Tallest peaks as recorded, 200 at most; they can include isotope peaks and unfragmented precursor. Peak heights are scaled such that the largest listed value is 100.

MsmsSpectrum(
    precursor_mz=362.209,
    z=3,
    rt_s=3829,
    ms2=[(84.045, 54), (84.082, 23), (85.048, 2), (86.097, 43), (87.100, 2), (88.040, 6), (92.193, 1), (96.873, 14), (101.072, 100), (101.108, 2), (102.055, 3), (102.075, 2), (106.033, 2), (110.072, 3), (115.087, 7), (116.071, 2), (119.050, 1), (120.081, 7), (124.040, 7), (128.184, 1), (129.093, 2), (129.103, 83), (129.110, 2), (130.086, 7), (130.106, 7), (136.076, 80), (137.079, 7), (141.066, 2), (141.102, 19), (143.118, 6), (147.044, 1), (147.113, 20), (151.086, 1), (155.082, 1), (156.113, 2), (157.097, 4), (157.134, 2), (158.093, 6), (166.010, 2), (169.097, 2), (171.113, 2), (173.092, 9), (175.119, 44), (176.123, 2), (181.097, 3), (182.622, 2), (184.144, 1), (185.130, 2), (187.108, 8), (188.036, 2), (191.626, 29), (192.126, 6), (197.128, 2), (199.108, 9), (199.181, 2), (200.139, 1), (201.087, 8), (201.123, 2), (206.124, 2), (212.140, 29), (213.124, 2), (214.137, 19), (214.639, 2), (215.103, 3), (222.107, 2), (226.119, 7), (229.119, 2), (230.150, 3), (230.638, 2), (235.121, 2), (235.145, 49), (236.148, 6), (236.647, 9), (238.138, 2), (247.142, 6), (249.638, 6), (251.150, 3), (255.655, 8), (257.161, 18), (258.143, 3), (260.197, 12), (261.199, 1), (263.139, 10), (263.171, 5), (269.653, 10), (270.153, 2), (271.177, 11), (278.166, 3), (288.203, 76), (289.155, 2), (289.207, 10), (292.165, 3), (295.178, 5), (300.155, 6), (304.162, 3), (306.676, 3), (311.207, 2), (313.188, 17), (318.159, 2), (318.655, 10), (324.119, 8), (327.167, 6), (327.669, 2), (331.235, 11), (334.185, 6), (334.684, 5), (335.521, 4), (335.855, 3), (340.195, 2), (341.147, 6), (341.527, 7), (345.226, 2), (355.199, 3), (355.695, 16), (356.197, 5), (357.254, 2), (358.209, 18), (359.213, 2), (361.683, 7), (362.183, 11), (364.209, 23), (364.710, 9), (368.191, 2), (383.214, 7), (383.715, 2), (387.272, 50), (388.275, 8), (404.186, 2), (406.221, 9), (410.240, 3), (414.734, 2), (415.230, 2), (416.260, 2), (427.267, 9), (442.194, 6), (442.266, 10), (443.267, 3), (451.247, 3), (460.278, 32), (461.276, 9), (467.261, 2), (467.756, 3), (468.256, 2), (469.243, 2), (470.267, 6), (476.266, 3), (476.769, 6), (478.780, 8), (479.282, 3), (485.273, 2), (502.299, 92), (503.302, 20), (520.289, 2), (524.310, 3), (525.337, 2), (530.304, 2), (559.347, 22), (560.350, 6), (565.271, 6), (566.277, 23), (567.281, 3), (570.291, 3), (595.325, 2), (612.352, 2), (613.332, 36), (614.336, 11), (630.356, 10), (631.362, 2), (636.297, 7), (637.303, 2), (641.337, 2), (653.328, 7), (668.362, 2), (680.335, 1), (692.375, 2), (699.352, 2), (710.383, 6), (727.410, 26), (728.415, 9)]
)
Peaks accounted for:
ion	m/z
Q-NH3 immonium	84.045
K-NH3 immonium	84.082
Q-NH3 immonium M+1	85.048
L/I immonium	86.097
L/I immonium M+1	87.100
D immonium	88.040
a1	101.072
K immonium	101.108
a1 M+1	102.075
b2-H2O++	120.081
y1-NH3	158.093
internal-TP-CO	171.113
y1	175.119
y1 M+1	176.123
internal-TP-H2O	181.097
internal-DV-CO	187.108
internal-TP	199.108
internal-KT-H2O	212.140
internal-DV	215.103
internal-PQ	226.119
internal-KT	230.150
b2	257.161
y2-NH3	271.177
y2	288.203
y2 M+1	289.207
b5++	292.165
y5-H2O++	306.676
internal-TPQ	327.167
b3-H2O	340.195
internal-PQD	341.147
y6-NH3++	355.695
y6-NH3++ M+1	356.197
b3	358.209
b3 M+1	359.213
y6++	364.209
y6++ M+1	364.710
y3	387.272
y3 M+1	388.275
y7-NH3++	406.221
y7++	414.734
internal-TPQD	442.194
y8-NH3++	470.267
y8++	478.780
y8++ M+1	479.282
y4-NH3	485.273
y4	502.299
y4 M+1	503.302
y5-H2O	612.352
y5-NH3	613.332
y5-NH3 M+1	614.336
y5	630.356
y5 M+1	631.362
b6-H2O	680.335
y6-NH3	710.383
y6	727.410
y6 M+1	728.415
Call: [Carbamidomethyl]-AKTPQDVLR
Match probability: 80%
Other contenders: AK[Carbamidomethyl]TPQDVLR [5%]
Too few site-determining ions to place the modification firmly.
Neutral mass: 1083.605 Da

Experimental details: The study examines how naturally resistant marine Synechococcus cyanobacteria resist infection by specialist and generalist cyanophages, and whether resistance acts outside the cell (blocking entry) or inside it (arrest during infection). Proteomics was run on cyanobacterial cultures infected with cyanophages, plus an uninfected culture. Experimental condition: organism: Synechococcus; treatment: cyanophage infection. Digestion was done with trypsin. Fragment spectra were generated by HCD and measured on Q Exactive.